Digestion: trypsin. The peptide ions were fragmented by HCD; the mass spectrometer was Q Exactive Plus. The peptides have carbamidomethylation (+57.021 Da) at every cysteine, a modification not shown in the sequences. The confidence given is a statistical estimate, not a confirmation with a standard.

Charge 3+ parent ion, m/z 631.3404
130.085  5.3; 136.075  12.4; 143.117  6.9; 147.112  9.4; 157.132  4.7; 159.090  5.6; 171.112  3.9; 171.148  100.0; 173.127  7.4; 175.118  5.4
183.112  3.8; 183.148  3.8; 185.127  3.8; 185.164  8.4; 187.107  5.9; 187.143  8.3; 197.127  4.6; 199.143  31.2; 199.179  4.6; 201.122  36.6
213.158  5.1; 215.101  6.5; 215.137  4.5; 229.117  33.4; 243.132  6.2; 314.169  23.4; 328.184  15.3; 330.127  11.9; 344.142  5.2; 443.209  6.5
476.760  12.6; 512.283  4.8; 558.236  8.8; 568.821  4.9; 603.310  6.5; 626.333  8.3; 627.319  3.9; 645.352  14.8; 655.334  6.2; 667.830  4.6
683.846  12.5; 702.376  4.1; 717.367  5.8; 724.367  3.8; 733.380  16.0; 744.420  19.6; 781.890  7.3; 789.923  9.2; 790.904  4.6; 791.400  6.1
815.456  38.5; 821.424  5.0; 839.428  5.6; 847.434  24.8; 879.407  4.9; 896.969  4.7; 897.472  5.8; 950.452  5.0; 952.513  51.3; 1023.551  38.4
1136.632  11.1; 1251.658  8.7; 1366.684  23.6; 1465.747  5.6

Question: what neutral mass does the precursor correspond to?
Neutral mass: 1890.999 Da; formula: (m/z − 1.00728) × 3.

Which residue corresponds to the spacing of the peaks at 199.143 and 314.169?
The spacing of 115.026 matches aspartate (D), whose residue mass is 115.027.

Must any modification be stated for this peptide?
Yes; deamidation on Q15.

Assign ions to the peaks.
143.117: int AV-28; 157.132: int LA-28; 171.112: int AV; 171.148: a2; 185.127: int LA; 185.164: int LV-28; 187.107: int VD-28; 199.143: b2; 201.122: int DL-28; 213.158: int LV; 215.101: int VD; 229.117: int DL; 243.132: y2-18; 314.169: b3; 328.184: int VDL; 330.127: int VDD; 344.142: int DDL; 443.209: int DLVD; 476.760: y8^2+; 512.283: y9^2+; 568.821: y10^2+; 626.333: y11^2+; 645.352: y5; 683.846: y12^2+; 702.376: b13^2+; 733.380: y13^2+; 744.420: y6; 789.923: y14^2+; 815.456: y7; 847.434: y15^2+; 896.969: y16^2+; 897.472: y16^2+ 13C; 952.513: y8; 1023.551: y9; 1136.632: y10; 1251.658: y11; 1366.684: y12; 1465.747: y13

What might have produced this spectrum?
VVDLVDDLAHAVRVQ[Deamidated]EI, probability 98%

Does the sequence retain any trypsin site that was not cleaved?
1 left uncut: after R13.